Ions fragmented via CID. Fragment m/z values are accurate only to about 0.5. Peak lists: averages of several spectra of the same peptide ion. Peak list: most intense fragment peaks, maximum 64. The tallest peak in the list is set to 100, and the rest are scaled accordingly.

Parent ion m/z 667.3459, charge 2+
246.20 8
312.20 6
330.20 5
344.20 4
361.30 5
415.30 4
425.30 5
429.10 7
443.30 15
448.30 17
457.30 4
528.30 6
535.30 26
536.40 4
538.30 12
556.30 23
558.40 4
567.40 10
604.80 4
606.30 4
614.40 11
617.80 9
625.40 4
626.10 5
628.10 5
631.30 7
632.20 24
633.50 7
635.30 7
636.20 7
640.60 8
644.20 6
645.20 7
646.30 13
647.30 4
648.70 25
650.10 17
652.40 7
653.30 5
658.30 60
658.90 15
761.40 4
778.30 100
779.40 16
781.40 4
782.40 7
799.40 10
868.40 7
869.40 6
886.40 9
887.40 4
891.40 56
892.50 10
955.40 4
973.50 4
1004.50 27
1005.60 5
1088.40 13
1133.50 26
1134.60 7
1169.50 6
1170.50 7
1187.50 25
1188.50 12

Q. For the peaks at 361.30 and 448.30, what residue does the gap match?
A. The spacing of 87.00 matches serine (S), whose residue mass is 87.03.

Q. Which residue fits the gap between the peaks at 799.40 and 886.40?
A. Observed difference: 87.00. Matching residue: serine (S). Residue mass: 87.03.

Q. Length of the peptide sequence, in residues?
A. It contains 12 residues.

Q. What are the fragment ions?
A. 246.20 (y2 +VK), 361.30 (y3 +D), 448.30 (y4 +S), 535.30 (y5 +S), 778.30 (y7 +NE), 891.40 (y8 +I), 1004.50 (y9 +L), 1133.50 (y10 +E), 567.40 (y10(2+)), 617.80 (y11(2+) +T), 330.20 (b3 +VTE), 443.30 (b4 +L), 556.30 (b5 +I), 799.40 (b7 +NE), 886.40 (b8 +S), 973.50 (b9 +S), 1088.40 (b10 +D), 1187.50 (b11 +V), 344.20 (y3-17), 646.30 (y6-18), 312.20 (b3-18), 425.30 (b4-18), 538.30 (b5-18), 652.40 (b6-18), 781.40 (b7-18), 782.40 (b7-17), 868.40 (b8-18), 955.40 (b9-18), 1169.50 (b11-18), 1170.50 (b11-17), 415.30 (a4), 528.30 (a5), 658.30 (precursor-18(2+)), 536.40 (y5 13C), 779.40 (y7 13C), 887.40 (b8 13C), 892.50 (y8 13C), 1005.60 (y9 13C), 1134.60 (y10 13C), 1188.50 (b11 13C)

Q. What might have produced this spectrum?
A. VTELINESSDVK (99%)

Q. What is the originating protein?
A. Flavohemoprotein (SPAC869.02c, Q9URY5), residues 184 to 195.